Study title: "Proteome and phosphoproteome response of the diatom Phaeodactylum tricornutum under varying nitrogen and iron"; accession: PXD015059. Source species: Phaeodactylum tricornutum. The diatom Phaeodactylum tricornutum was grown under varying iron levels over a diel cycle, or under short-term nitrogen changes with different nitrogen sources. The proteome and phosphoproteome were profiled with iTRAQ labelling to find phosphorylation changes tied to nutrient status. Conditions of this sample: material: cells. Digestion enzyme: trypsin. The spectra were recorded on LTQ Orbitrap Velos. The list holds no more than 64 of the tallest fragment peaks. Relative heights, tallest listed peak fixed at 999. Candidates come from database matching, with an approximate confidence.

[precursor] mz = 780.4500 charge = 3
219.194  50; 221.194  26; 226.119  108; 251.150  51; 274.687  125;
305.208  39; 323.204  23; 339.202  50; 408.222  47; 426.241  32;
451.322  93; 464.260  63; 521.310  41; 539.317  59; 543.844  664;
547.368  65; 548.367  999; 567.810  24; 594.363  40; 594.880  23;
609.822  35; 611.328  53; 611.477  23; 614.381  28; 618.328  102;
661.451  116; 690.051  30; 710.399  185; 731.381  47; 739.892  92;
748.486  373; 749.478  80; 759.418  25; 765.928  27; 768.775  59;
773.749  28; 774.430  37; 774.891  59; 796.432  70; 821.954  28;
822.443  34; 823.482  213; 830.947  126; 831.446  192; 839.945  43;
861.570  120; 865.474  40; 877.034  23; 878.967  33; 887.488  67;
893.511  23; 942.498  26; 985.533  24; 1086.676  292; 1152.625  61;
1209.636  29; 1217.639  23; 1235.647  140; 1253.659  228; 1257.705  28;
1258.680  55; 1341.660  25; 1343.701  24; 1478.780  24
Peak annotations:
451.32 y1 +K[+304.2054]
548.37 y2 +P
274.69 y2++
661.45 y3 +L
748.49 y4 +S
861.57 y5 +I
1086.68 y7 +PQ
543.84 y7++
594.36 y8++ +T
251.15 b2 +LH
464.26 b4 +NV
611.33 b5 +F
710.40 b6 +V
823.48 b7 +I
1152.63 b11
1253.66 b12 +T
1478.78 b14 +PQ
739.89 b14++
796.43 b15++ +I
839.95 b16++ +S
567.81 b11-H2O++
1235.65 b12-H2O
618.33 b12-H2O++
731.38 b14-NH3++
830.95 b16-H2O++
831.45 b16-NH3++
887.49 b17-H2O++
226.12 internal PQ
339.20 internal PQI
539.32 internal PQISL
Ranking:
- LHNVFVIGNGTTPQISLPK[+304.2054], 99%
Molecular formula: C100[13C]7H175N28[15N]O29; Calculated mass: 2338.3316 Da; Bond coverage: 12 of 18; Observed mass: 2338.328 Da; Order not fixed by the main ion series: L1-H2, N3-V4, G8-T11, P13-Q14